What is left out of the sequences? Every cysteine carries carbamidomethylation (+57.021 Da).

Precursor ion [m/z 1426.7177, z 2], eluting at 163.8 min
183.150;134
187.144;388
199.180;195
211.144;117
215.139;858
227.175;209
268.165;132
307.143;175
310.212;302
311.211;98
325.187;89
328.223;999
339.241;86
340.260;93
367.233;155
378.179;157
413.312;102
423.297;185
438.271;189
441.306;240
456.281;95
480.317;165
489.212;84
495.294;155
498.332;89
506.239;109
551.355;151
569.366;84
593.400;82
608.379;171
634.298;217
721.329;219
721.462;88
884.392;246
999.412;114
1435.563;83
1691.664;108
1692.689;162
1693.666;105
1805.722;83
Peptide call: TILILGAGPIVIGQACEFDYSGAQACK (prob. 90%)
Elemental formula: C126H202N32O39S2
Mass error: -1.4 ppm
Explained intensity: 82%
Bonds covered: 12 of 26
Source protein: Carbamoyl phosphate synthase large chain (carB, B4F2U1)
Protein positions: 9-35
Organism: Proteus mirabilis
Order not fixed by the main ion series: T1-I2, L5-I12, G13-A15, C16-F18, G22-A23, C26-K27
Fragment assignments: 307.143 is y2, 378.179 is y3, 506.239 is y4, 634.298 is y6, 721.329 is y7, 884.392 is y8, 999.412 is y9, 1435.563 is y12, 1691.664 is y15, 215.139 is b2, 328.223 is b3, 441.306 is b4, 489.212 is y4-17, 310.212 is b3-18, 423.297 is b4-18, 593.400 is b6-18, 721.462 is b8-18, 187.144 is a2, 413.312 is a4, 183.150 is PI-28 internal, 199.180 is IL-28 internal, 211.144 is PI internal, 227.175 is IL internal, 268.165 is GPI internal, 340.260 is ILI internal, 367.233 is GPIV internal, 480.317 is PIVIG internal, 608.379 is PIVIGQ internal

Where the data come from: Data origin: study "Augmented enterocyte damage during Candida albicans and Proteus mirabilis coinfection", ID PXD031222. The study's record names Candida albicans and Proteus mirabilis HI4320. Experimental condition: strain: HI4320; medium: KBM cell culture medium; treatment: none (unconditioned medium); time: 5 h. The protein sample was treated with trypsin for digestion. Run on Q Exactive HF.